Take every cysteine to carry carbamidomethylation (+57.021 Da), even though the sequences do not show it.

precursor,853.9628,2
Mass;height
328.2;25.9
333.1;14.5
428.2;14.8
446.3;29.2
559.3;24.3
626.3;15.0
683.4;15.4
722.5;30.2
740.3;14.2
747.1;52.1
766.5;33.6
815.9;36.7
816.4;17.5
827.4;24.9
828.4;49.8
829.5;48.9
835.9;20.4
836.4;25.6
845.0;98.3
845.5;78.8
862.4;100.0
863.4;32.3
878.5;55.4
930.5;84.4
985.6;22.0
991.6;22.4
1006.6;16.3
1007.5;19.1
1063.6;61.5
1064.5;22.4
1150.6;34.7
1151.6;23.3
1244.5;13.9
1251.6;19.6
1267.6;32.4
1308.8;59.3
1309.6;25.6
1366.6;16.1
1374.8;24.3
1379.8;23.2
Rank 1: TLLAGTSGGNIYLLDAK [0.99]
Mods: none; Formula: C76H127N19O25; Calculated mass: 1705.9251 Da; Precursor mass error: -8.2 ppm; Intensity explained: 47%; Bonds covered: 11 of 16; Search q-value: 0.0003; Neutral mass: 1705.911 Da
Ions assigned: 845.0 = p-H2O(2+), 1063.6 = y10, 1308.8 = y13, 747.1 = y15(2+), 1150.6 = y11, 722.5 = y6, 446.3 = y4, 328.2 = b3, 1309.6 = y13 M+1, 1374.8 = b14, 559.3 = y5, 1151.6 = y11 M+1, 1379.8 = y14, 1064.5 = y10 M+1, 985.6 = b11, 1251.6 = y12, 1006.6 = y9, 683.4 = b8-H2O, 626.3 = b7-H2O or y12(2+), 428.2 = y4-H2O or a5, 333.1 = y3

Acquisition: The material is from Prymnesium parvum. Conditions of this sample: strain: 12B1; material: lyophilized cell pellet; extract: tryptic peptides (urea/SDS lysate). The enzyme used for digestion was trypsin. Run on Orbitrap Fusion, fragmented with CID. Fragment m/z values are accurate only to about 0.5.